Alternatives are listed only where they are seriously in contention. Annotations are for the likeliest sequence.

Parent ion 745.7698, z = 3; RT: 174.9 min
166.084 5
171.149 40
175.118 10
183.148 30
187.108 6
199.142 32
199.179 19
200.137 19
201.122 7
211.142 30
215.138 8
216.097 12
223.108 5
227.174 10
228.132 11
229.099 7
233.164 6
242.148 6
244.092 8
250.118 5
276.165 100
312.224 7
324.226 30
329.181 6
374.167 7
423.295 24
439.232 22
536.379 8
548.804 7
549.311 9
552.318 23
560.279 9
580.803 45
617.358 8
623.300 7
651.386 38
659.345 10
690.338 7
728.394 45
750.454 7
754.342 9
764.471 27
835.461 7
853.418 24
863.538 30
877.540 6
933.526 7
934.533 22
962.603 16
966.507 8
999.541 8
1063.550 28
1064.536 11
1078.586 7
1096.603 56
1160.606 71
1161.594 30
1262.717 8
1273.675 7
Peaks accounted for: y5+ 623.300; y6+ +M 754.342; y7+ +V 853.418; y8+ +I 966.507; y9+ +P 1063.550; y10+ +P 1160.606; y10++ 580.803; y11+ +L 1273.675; b2+ +VV 199.142; b3+ +L 312.224; b7+ 750.454; b8+ +L 863.538; b9+ +V 962.603; y10-CH4SO+ 1096.603; y10-CH4SO++ 548.804; a2+ 171.149; int. PIL 324.226; int. PILV 423.295; int. LPMP 439.232; int. PILVL 536.379; int. PMPIL 552.318; int. PMPILV 651.386
Top hit: VVLPMPILVLPPIVMSM[Oxidation]LEK (0.90) / VVLPMPILVLPPIVM[Oxidation]SMLEK (0.05)
The doubt is over which residue is modified.
Modified residues: oxidation on M17 | Chemical formula: C105H183N21O25S3 | Calculated monoisotopic mass: 2234.2856 Da | Explained intensity: 50% | Bond coverage: 11 of 19 | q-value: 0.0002

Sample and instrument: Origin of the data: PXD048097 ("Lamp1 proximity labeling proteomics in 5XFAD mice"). Biological source: Mus musculus. Conditions of this sample: treatment: proximity labeling with Lamp1 bait. Digested with trypsin. How were the spectra acquired? On Q Exactive, using HCD.